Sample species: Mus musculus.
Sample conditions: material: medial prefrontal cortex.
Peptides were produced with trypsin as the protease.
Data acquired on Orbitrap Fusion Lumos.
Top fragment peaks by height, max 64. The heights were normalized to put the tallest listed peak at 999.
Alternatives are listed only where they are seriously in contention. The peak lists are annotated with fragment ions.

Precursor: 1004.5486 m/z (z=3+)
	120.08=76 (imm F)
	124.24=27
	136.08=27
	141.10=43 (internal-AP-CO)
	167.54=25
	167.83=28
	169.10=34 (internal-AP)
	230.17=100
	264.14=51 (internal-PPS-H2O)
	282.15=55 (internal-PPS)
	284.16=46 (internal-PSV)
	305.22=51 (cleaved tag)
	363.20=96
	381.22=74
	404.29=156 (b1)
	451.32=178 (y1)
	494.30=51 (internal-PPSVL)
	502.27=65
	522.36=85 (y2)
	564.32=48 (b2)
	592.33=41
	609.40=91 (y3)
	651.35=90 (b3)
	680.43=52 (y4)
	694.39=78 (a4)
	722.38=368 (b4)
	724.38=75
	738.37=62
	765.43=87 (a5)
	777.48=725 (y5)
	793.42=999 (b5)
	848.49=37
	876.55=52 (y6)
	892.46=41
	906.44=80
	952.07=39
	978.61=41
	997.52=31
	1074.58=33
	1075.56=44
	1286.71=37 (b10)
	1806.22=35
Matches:
  (+304.21)-VC(+57.02)SAAPPSVLNETGFSLTVPASAK(+304.21)	probable
Monoisotopic mass: 3010.6295 Da; Error: -1.8 ppm; Backbone bonds with an ion: 12 of 23; Taxon: Mus musculus; Neutral mass: 3010.624 Da; Order not fixed by the main ion series: P6-L10, N11-T18